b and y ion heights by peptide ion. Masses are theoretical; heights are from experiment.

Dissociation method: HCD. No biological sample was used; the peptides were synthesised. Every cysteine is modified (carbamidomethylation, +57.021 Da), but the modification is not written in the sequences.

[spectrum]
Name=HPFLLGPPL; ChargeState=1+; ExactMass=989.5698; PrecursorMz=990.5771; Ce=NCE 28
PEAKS
235.119 = 46 b2;
326.207 = 86 y3;
382.187 = 13 b3;
383.229 = 32 y4;
495.271 = 20 b4;
608.355 = 71 b5;
609.397 = 14 y6;
665.377 = 100 b6;
756.465 = 34 y7;
762.430 = 13 b7;
853.518 = 37 y8;
859.482 = 12 b8

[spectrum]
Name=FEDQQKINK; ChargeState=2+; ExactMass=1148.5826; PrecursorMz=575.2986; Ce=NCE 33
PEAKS
147.113 = 100 y1;
261.156 = 79 y2;
277.118 = 72 b2;
374.240 = 30 y3;
392.145 = 36 b3;
437.243 = 35 y7²⁺;
501.764 = 20 y8²⁺;
502.335 = 27 y4;
520.204 = 11 b4;
630.393 = 22 y5;
648.262 = 17 b5;
873.479 = 91 y7;
889.441 = 21 b7;
1002.521 = 31 y8

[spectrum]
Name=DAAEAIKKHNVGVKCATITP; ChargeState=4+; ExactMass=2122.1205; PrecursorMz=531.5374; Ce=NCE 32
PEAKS
116.071 = 100 y1;
187.071 = 15 b2;
217.118 = 11 y2;
258.108 = 7 b3;
387.151 = 3 b4;
458.188 = 5 b5;
539.786 = 2 b10²⁺;
589.320 = 8 b11²⁺;
598.649 = 6 b17³⁺;
636.344 = 3 b18³⁺;
646.359 = 2 y18³⁺;
667.365 = 4 b13²⁺;
670.026 = 3 b19³⁺;
731.412 = 2 b14²⁺;
811.428 = 2 b15²⁺;
846.946 = 2 b16²⁺;
889.481 = 3 y8;
897.470 = 5 b17²⁺

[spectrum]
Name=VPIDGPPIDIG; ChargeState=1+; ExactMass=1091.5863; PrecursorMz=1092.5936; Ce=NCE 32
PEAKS
197.128 = 6 b2;
425.239 = 12 b4;
482.261 = 16 b5;
514.287 = 8 y5;
579.314 = 15 b6;
611.340 = 100 y6;
668.361 = 11 y7;
789.451 = 16 b8;
904.477 = 36 b9;
993.525 = 22 y10;
1017.562 = 12 b10

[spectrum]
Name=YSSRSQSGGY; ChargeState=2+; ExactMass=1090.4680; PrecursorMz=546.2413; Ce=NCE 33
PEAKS
182.081 = 100 y1;
239.103 = 67 y2;
251.103 = 15 b2;
296.124 = 14 y3;
383.156 = 7 y4;
455.704 = 5 b9²⁺;
494.236 = 12 b4;
581.268 = 10 b5;
709.326 = 29 b6;
754.348 = 5 y7;
796.358 = 29 b7;
841.380 = 71 y8;
853.380 = 55 b8;
910.401 = 91 b9;
928.412 = 93 y9

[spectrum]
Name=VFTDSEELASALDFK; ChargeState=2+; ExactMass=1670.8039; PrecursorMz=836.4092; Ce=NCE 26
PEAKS
147.113 = 12 y1;
247.144 = 87 b2;
294.181 = 40 y2;
348.192 = 22 b3;
409.208 = 35 y3;
463.219 = 14 b4;
522.292 = 23 y4;
550.251 = 6 b5;
593.329 = 29 y5;
679.293 = 4 b6;
680.361 = 84 y6;
713.341 = 10 y13²⁺;
751.398 = 100 y7;
786.875 = 12 y14²⁺;
808.336 = 13 b7;
864.483 = 64 y8;
921.420 = 11 b8;
992.457 = 9 b9;
993.525 = 71 y9;
1079.489 = 2 b10;
1122.568 = 40 y10;
1209.600 = 57 y11;
1324.627 = 46 y12;
1425.674 = 87 y13;
1572.743 = 2 y14